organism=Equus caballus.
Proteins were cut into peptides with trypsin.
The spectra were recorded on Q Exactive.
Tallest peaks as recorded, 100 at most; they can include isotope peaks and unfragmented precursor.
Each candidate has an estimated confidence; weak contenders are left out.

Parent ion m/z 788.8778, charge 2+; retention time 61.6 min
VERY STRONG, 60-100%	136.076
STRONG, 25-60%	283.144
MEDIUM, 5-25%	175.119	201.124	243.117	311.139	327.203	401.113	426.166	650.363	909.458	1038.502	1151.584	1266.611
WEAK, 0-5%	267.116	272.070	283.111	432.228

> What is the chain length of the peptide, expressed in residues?
A total of 12 residues.

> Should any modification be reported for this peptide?
Yes. Reportable: carbamidomethylation on C6.

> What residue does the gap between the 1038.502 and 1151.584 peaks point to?
The gap equals 113.082 and corresponds to leucine or isoleucine (L/I), which has a residue mass of 113.084.

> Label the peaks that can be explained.
175.12 -> y1, 650.36 -> y5, 909.46 -> y7, 1038.50 -> y8, 1151.58 -> y9, 1266.61 -> y10, 311.14 -> b2, 426.17 -> b3, 283.14 -> a2, 201.12 -> internal-VT, 136.08 -> immonium Y

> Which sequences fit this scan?
YFDIEC(+57.02)VTLNFR (99%)

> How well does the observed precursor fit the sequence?
Theoretical m/z = 788.8769, thus error = +1.2 ppm.